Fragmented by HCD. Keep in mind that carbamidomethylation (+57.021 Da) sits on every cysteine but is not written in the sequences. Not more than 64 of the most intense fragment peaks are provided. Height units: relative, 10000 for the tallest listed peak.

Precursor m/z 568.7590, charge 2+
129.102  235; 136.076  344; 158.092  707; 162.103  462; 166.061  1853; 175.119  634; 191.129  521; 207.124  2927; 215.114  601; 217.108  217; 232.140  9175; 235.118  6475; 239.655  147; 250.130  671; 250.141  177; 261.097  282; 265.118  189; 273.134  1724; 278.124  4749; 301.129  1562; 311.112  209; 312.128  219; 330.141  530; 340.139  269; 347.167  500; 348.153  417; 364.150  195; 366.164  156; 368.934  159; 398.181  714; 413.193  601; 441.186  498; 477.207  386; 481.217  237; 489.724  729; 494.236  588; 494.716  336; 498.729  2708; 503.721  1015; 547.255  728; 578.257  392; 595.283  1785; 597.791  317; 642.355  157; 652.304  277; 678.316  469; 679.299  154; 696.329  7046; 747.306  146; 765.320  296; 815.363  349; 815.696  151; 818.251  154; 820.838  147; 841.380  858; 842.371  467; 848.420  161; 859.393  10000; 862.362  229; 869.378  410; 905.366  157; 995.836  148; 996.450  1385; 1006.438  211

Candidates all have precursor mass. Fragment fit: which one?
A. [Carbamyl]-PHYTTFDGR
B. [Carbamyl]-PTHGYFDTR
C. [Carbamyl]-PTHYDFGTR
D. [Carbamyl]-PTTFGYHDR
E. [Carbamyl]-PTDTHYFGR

(A)

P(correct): 0.99
Explained peaks: 136.076: Y immonium, 158.092: y1-NH3, 175.119: y1, 215.114: y2-NH3, 232.140: y2, 250.130: a2, 265.118: internal-YT, 273.134: internal-HY-CO, 278.124: b2, 301.129: internal-HY, 330.141: y3-NH3, 347.167: y3, 348.153: internal-YTT-H2O, 364.150: internal-TFD, 366.164: internal-YTT, 413.193: a3, 441.186: b3, 477.207: y4-NH3, 489.724: y8-H2O++, 494.236: y4, 498.729: y8++, 578.257: y5-NH3, 595.283: y5, 678.316: y6-H2O, 679.299: y6-NH3, 696.329: y6, 841.380: y7-H2O, 842.371: y7-NH3, 859.393: y7, 996.450: y8